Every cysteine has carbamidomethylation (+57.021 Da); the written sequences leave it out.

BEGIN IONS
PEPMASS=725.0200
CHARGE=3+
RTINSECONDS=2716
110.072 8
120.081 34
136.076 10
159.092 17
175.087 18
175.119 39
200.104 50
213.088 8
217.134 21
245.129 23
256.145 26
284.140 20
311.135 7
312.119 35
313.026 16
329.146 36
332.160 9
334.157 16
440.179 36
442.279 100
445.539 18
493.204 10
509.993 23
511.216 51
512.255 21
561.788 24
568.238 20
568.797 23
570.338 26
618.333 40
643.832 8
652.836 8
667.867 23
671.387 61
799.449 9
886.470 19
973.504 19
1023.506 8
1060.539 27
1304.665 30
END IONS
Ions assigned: 120.081 [imm F], 159.092 [imm W], 175.119 [y1], 200.104 [internal AQ], 217.134 [internal PF-CO], 245.129 [internal PF], 256.145 [internal PW-CO], 284.140 [internal PW], 311.135 [b3-H2O], 312.119 [b3-NH3], 329.146 [b3], 332.160 [internal PFS], 440.179 [b4-NH3], 442.279 [y4], 511.216 [b5-NH3], 568.238 [b6-NH3], 570.338 [y5], 643.832 [y12-H2O++], 652.836 [y12++], 671.387 [y6], 799.449 [y7], 886.470 [y8], 973.504 [y9], 1060.539 [y10], 1304.665 [y12]
Sequence: QEAQAGPWPFSSSQTQPAVR via the M+1 peak (0.80); or QEAQ(deam)AGPWPFSSSQTQPAVR (0.05); or another sequence or form (0.15)
Protein: Disabled homolog 2 (DAB2, P98082)
Location: 357-376
Protein's organism: Homo sapiens

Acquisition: The biological source of the sample is Homo sapiens. Protein digestion was performed with trypsin. MS/MS fragmentation: HCD.